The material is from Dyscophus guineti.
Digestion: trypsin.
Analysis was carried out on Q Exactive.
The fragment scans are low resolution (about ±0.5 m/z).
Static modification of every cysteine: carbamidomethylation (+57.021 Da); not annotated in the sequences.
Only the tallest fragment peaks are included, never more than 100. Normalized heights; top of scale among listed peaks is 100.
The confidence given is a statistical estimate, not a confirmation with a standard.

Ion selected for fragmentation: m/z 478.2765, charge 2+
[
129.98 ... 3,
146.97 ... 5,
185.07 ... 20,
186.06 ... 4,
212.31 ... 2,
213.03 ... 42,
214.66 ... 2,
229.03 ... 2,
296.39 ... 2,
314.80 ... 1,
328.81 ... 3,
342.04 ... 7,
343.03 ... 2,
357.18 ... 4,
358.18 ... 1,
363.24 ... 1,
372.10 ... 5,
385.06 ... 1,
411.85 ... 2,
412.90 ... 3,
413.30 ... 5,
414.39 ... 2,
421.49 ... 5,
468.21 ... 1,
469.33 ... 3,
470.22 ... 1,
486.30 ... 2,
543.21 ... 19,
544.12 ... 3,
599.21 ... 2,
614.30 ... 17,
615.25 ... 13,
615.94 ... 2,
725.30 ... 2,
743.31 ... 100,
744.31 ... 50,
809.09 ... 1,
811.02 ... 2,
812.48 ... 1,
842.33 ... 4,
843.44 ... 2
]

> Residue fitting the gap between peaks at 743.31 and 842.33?
A difference of 99.02 is observed; it matches valine (V), residue mass 99.07.

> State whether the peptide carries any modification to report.
None.

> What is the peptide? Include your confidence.
IVEAGEPLK 99%

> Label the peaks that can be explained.
y(7) 743.31, y(7) isotope 744.31, b(2) 213.03, a(2) 185.07, y(5) 543.21, y(6) 614.30, b(3) 342.04, y(1) 146.97, y(7)^2 372.10, y(3) 357.18, y(8) 842.33, y(5) isotope 544.12, y(1)-NH3 129.98, b(6) 599.21, y(8) isotope 843.44, y(3) isotope 358.18